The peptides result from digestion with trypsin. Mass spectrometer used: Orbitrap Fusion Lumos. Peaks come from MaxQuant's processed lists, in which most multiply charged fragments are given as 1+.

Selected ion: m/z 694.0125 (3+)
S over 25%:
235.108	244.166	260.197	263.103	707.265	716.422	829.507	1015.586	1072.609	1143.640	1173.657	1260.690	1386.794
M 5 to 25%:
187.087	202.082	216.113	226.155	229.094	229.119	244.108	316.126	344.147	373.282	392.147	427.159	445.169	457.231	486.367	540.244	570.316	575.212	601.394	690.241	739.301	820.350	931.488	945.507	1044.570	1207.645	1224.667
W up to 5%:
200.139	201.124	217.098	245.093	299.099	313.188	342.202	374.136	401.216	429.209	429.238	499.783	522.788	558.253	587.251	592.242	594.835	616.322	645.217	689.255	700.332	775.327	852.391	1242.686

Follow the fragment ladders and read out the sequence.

Precursor at m/z 694.0125 and 3+, hence neutral mass 2079.016 Da.

The y-ion series, read from the C-terminus, with a start of 19.018 (water plus a proton):
y2 260.197: +241.179 = tentatively K + L/I, order unknown
y3 373.282: +113.085 = L/I
y4 486.367: +113.085 = L/I
y5 601.394: +115.027 = D
y6 716.422: +115.028 = D
y7 829.507: +113.085 = L/I
y8 1015.586: +186.079 = W
y9 1072.609: +57.023 = G
y10 1173.657: +101.048 = T
y11 1260.690: +87.033 = S
Whole peptide (MH+) minus the last y ion: 819.33 = a gap (residues unknown)

Series: b; read from: N-terminus; start: a proton (1.007):
b2 263.103: +262.096 = tentatively D + F, or M + M, order unknown
b3 392.147: +129.044 = E
b(n) 707.265: +315.118 = tentatively E + W, order unknown
b(n) 820.350: +113.085 = L/I

Putting the steps together: (262.096 Da)E(315.118 Da)LSTGWLDDLL(241.179 Da). This is not a full sequence. Mass does not tell L from I, so L stands for either.

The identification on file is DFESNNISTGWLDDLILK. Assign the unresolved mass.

262.096 = DF (calculated 262.095)
315.118 = SNN (calculated 315.118)
241.179 = LK (calculated 241.179)
Its calculated mass is 2079.016 Da, and the precursor gives 2079.016.

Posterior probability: 0.99
Peak annotations: 201.124 -> int(IS), 202.082 -> int(SN), 216.113 -> int(GW-CO), 229.094 -> int(NN), 229.119 -> int(LD), 235.108 -> a2, 244.108 -> int(GW), 245.093 -> b2-H2O, 260.197 -> y2, 263.103 -> b2, 316.126 -> int(SNN), 342.202 -> int(DLI), 344.147 -> int(LDD), 373.282 -> y3, 374.136 -> b3-H2O, 392.147 -> b3, 429.209 -> int(SNNI), 445.169 -> int(ESNN), 457.231 -> int(LDDL), 486.367 -> y4, 499.783 -> y8-NH3 2+, 575.212 -> b5-H2O, 601.394 -> y5, 689.255 -> b6-H2O, 690.241 -> b6-NH3, 707.265 -> b6, 716.422 -> y6, 820.350 -> b7, 829.507 -> y7, 1015.586 -> y8, 1072.609 -> y9, 1173.657 -> y10, 1242.686 -> y11-H2O, 1260.690 -> y11